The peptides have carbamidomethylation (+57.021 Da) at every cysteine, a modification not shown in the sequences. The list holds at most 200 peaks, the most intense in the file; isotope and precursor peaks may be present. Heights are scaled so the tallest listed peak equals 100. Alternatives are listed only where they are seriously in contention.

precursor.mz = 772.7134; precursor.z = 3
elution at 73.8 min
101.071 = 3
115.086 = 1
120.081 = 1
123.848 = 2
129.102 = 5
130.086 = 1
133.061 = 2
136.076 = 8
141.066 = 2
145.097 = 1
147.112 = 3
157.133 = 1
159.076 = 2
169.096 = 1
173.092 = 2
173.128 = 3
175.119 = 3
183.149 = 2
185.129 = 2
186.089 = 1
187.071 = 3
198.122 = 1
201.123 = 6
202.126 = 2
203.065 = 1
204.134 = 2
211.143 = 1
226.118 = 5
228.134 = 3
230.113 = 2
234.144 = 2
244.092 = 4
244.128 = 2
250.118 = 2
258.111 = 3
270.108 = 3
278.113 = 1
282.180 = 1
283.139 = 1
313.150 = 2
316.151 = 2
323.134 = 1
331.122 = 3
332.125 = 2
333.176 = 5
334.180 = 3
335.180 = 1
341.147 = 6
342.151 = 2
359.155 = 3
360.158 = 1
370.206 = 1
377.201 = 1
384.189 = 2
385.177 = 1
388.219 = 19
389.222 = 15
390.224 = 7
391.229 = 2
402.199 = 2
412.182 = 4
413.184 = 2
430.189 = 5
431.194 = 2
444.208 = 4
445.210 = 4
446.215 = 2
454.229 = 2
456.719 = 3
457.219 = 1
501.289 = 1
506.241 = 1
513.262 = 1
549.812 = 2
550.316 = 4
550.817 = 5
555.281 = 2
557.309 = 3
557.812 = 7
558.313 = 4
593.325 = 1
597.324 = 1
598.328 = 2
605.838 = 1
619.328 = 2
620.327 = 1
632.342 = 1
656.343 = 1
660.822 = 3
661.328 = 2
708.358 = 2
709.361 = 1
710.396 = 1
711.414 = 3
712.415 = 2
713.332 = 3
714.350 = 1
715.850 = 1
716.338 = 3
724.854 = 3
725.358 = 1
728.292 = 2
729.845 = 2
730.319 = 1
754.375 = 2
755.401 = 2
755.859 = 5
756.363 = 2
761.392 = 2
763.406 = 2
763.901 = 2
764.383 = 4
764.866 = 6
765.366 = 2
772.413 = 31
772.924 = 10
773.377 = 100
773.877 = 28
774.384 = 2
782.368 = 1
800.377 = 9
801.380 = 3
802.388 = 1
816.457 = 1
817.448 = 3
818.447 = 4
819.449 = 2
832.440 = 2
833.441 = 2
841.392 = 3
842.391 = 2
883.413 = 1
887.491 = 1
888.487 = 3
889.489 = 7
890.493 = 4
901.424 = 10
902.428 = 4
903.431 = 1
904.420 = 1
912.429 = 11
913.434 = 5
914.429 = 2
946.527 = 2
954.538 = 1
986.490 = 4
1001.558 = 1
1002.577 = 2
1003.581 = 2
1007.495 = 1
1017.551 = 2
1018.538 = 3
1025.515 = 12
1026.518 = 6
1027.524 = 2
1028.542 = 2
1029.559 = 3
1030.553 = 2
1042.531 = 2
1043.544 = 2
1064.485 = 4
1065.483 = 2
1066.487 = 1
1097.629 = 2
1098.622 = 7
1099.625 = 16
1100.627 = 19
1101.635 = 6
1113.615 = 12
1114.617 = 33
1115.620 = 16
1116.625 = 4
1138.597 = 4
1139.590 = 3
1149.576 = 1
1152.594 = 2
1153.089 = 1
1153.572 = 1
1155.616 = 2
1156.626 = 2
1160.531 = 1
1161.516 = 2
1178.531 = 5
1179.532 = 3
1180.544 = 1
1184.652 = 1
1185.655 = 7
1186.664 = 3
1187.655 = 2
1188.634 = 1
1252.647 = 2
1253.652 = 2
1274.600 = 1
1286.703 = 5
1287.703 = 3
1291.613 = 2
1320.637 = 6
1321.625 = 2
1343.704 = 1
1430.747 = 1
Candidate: KDEPEELAIINYTSGTTGYSK (confident, 99%)
Monoisotopic mass: 2315.1169 Da
Mass error: +0.6 ppm
Share of listed intensity explained: 17%
Precursor neutral mass: 2315.118 Da
Residues the ladder does not order: K1-D2, E3-L7, S14-T16, G18-Y19
Assigned peaks: 147.112 (y1), 234.144 (y2), 454.229 (y4), 555.281 (y5), 800.377 (y8), 901.424 (y9), 1064.485 (y10), 1178.531 (y11), 1291.613 (y12), 244.128 (b2), 841.392 (b7), 912.429 (b8), 456.719 (b8^2+), 1025.515 (b9), 513.262 (b9^2+), 1138.597 (b10), 1252.647 (b11), 708.358 (b12^2+), 129.102 (y1-H2O), 130.086 (y1-NH3), 782.368 (y8-H2O), 883.413 (y9-H2O), 226.118 (b2-H2O), 1007.495 (b9-H2O), 136.076 (Imm-Y), 457.219 (b8^2+ iso1), 801.380 (y8 iso1), 802.388 (y8 iso2), 842.391 (b7 iso1), 902.428 (y9 iso1), 903.431 (y9 iso2), 913.434 (b8 iso1), 1026.518 (b9 iso1), 1027.524 (b9 iso2), 1065.483 (y10 iso1), 1066.487 (y10 iso2), 1179.532 (y11 iso1), 1180.544 (y11 iso2), 1253.652 (b11 iso1)

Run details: Proteins were subjected to digestion with trypsin. MS instrument: Orbitrap Exploris 480 | fragmentation: HCD.